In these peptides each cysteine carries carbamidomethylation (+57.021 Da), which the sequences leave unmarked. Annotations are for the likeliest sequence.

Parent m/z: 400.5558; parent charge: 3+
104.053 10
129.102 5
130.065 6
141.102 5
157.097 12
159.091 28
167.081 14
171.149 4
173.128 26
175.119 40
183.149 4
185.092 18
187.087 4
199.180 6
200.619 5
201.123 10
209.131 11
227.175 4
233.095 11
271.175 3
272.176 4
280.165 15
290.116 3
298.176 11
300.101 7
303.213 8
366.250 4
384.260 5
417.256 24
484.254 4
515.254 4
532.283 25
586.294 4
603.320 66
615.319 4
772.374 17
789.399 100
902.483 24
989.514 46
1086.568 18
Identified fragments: y1 (175.119) | y2 (303.213) | y3 (417.256) | y3++ (209.131) | y4 (532.283) | y5 (603.320) | y6 (789.399) | y7 (902.483) | y8 (989.514) | y9 (1086.568) | b3 (298.176) | y3-NH3++ (200.619) | y4-NH3 (515.254) | y5-NH3 (586.294) | y6-NH3 (772.374) | b3-H2O (280.165) | a2 (183.149) | int. PS-CO (157.097) | int. PS-H2O (167.081) | int. SL-CO (173.128) | int. PS (185.092) | int. SL (201.123) | int. PSLW (484.254) | imm(W) (159.091)
Assignment: LPSLWADNKR (near certain, 99%)
Molecular formula: C54H86N16O15
Monoisotopic mass: 1198.6459 Da
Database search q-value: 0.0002
Observed mass: 1198.646 Da
Order not shown by the fragments: none

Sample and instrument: Recorded for this sample: material: cells. The protein sample was treated with trypsin for digestion. The measurements were made on Orbitrap Fusion Lumos.